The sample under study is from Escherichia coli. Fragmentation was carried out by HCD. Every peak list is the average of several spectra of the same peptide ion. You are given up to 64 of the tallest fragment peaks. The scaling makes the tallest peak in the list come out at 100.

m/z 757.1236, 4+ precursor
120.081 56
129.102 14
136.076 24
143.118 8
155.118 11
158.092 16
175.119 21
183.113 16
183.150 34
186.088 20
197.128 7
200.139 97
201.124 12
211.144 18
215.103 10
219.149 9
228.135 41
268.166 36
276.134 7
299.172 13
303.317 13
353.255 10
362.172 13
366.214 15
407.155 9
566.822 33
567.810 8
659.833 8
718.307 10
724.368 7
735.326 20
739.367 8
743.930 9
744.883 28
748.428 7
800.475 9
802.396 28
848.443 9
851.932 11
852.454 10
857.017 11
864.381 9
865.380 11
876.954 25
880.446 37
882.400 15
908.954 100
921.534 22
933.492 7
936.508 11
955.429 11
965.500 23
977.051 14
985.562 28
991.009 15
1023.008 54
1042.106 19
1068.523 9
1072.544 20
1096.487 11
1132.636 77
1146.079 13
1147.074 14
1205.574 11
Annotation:
175.12  y1
955.43  y7
1068.52  y8
1205.57  y9
659.83  y10^2
744.88  y12^2
802.40  y13^2
851.93  y14^2
880.45  y15^2
908.95  y16^2
965.50  y17^2
1023.01  y18^2
1072.54  y19^2
1146.08  y20^2
228.14  b2
735.33  b7
882.40  b8
1096.49  b10
158.09  y1-NH3
848.44  y15-CH4SO^2
876.95  y16-CH4SO^2
933.49  y17-CH4SO^2
991.01  y18-CH4SO^2
718.31  b7-NH3
864.38  b8-H2O
865.38  b8-NH3
200.14  a2
215.10  int VD
276.13  int GAF
362.17  int FVD
407.16  int DYGA
120.08  imm(F)
136.08  imm(Y)
Match: NLTDYGAFVDLGGVDGLLHITDM[Oxidation]AWK[Dioxidation]R
ID confidence: 0.90
Other candidates: NLTDYGAFVDLGGVDGLLHITDMAW[Oxidation]K[Dioxidation]R - 0.05
Mods: oxidation on M23 and dioxidation on K26
Monoisotopic mass: 3024.4651 Da
Source protein: Small ribosomal subunit protein bS1 (rpsA, P0AG67)
Protein positions: 201-227
Taxon: Escherichia coli
Order not shown by the fragments: N1-L2, T3-A7, G16-L17, T21-K26